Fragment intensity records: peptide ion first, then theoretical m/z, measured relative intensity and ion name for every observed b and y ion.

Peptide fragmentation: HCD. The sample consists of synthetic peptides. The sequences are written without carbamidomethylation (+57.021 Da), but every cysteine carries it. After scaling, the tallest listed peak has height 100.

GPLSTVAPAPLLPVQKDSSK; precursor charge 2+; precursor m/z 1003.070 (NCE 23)
436.2038 / 3 <y4>; 555.3137 / 19 <b6>; 564.2988 / 3 <y5>; 626.3508 / 30 <b7>
725.9169 / 8 <y14++>; 775.4510 / 5 <y15++>; 794.4407 / 13 <b9>; 825.9749 / 9 <y16++>
842.9852 / 3 <b17++>; 869.4909 / 13 <y17++>; 888.4785 / 29 <y8>; 1117.6616 / 14 <b12>
1211.6995 / 23 <y11>; 1282.7366 / 4 <y12>; 1379.7893 / 100 <y13>; 1450.8264 / 35 <y14>
1549.8948 / 8 <y15>

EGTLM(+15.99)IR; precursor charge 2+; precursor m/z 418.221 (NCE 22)
175.1190 / 41 <y1>; 187.0713 / 5 <b2>; 274.6649 / 16 <y4++>; 288.1190 / 3 <b3>
288.2030 / 90 <y2>; 325.1887 / 20 <y5++>; 353.6995 / 3 <y6++>; 435.2384 / 100 <y3>
548.2385 / 1 <b5>; 548.3225 / 30 <y4>; 649.3702 / 12 <y5>; 706.3916 / 7 <y6>

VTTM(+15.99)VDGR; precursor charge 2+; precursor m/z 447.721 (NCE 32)
175.1190 / 60 <y1>; 201.1234 / 57 <b2>; 232.1404 / 100 <y2>; 347.1674 / 43 <y3>
347.6631 / 39 <y6++>; 446.2358 / 72 <y4>; 593.2712 / 68 <y5>; 694.3188 / 87 <y6>
795.3665 / 39 <y7>

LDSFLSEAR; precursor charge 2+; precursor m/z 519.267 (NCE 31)
175.1190 / 7 <y1>; 229.1183 / 55 <b2>; 246.1561 / 26 <y2>; 288.1610 / 2 <y5++>
316.1503 / 19 <b3>; 361.6952 / 1 <y6++>; 375.1987 / 9 <y3>; 405.2112 / 1 <y7++>
462.2307 / 85 <y4>; 575.3148 / 97 <y5>; 722.3832 / 32 <y6>; 809.4152 / 100 <y7>
924.4421 / 45 <y8>

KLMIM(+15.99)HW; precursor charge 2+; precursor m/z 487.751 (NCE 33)
205.0972 / 35 <y1>; 242.1863 / 18 <b2>; 317.1768 / 1 <b5++>; 342.1561 / 100 <y2>
367.1617 / 2 <y5++>; 373.2268 / 9 <b3>; 385.7062 / 10 <b6++>; 486.3109 / 6 <b4>
489.1915 / 30 <y3>; 602.2755 / 17 <y4>; 633.3463 / 9 <b5>; 733.3160 / 53 <y5>
770.4052 / 16 <b6>; 846.4001 / 30 <y6>

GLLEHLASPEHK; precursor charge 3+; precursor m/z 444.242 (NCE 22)
147.1128 / 3 <y1>; 171.1128 / 13 <b2>; 255.6372 / 2 <y4++>; 284.1717 / 2 <y2>
284.1969 / 1 <b3>; 299.1532 / 2 <y5++>; 367.7134 / 1 <b7++>; 391.2138 / 1 <y7++>
411.2294 / 1 <b8++>; 459.7432 / 9 <y8++>; 510.2671 / 5 <y4>; 524.2645 / 16 <y9++>
550.2984 / 1 <b5>; 580.8066 / 100 <y10++>; 592.8066 / 1 <b11++>; 597.2991 / 5 <y5>
663.3824 / 1 <b6>; 668.3362 / 4 <y6>; 734.4196 / 1 <b7>; 781.4203 / 1 <y7>
821.4516 / 1 <b8>; 918.4792 / 1 <y8>

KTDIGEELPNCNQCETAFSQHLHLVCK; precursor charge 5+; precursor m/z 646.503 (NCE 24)
147.1128 / 1 <y1>; 173.0921 / 1 <b3++>; 307.1435 / 6 <y2>; 322.6661 / 2 <b6++>
345.1768 / 1 <b3>; 387.1874 / 8 <b7++>; 406.2119 / 2 <y3>; 423.5571 / 3 <y10+++>
443.7295 / 5 <b8++>; 447.2362 / 2 <y11+++>; 453.7525 / 1 <y7++>; 458.2609 / 4 <b4>
480.9187 / 5 <y12+++>; 492.2558 / 1 <b9++>; 515.2824 / 4 <b5>; 517.7819 / 1 <y8++>
519.2960 / 2 <y4>; 561.2979 / 8 <y9++>; 577.2765 / 3 <y14+++>; 619.9626 / 1 <y15+++>
629.2926 / 4 <b11++>; 634.8320 / 29 <y10++>; 644.3250 / 11 <b6>; 656.3549 / 3 <y5>
657.9770 / 2 <y16+++>; 670.3506 / 21 <y11++>; 711.3206 / 4 <y17+++>; 720.8745 / 33 <y12++>
749.3348 / 6 <y18+++>; 750.3434 / 5 <b13++>; 769.4389 / 1 <y6>; 773.3676 / 69 <b7>
781.6857 / 100 <y19+++>; 785.3958 / 14 <y13++>; 819.3804 / 3 <y20+++>; 865.4111 / 8 <y14++>
886.4517 / 29 <b8>; 906.4978 / 1 <y7>; 1066.4772 / 2 <y17++>

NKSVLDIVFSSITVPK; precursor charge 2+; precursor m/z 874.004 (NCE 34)
147.1128 / 17 <y1>; 243.1452 / 36 <b2>; 244.1656 / 100 <y2>; 330.1772 / 21 <b3>
343.2340 / 6 <y3>; 429.2456 / 15 <b4>; 435.2582 / 3 <b8++>; 444.2816 / 10 <y4>
508.7924 / 1 <b9++>; 542.3297 / 11 <b5>; 557.3657 / 3 <y5>; 644.3978 / 5 <y6>
657.3566 / 13 <b6>; 702.8903 / 2 <b13++>; 731.4298 / 7 <y7>; 752.4245 / 2 <b14++>
770.4407 / 12 <b7>; 869.5091 / 14 <b8>; 878.4982 / 12 <y8>; 977.5666 / 13 <y9>
1016.5775 / 5 <b9>; 1090.6506 / 7 <y10>; 1103.6095 / 3 <b10>; 1190.6416 / 3 <b11>
1205.6776 / 11 <y11>; 1318.7617 / 11 <y12>; 1404.7733 / 1 <b13>; 1417.8301 / 3 <y13>
1503.8417 / 2 <b14>; 1504.8622 / 10 <y14>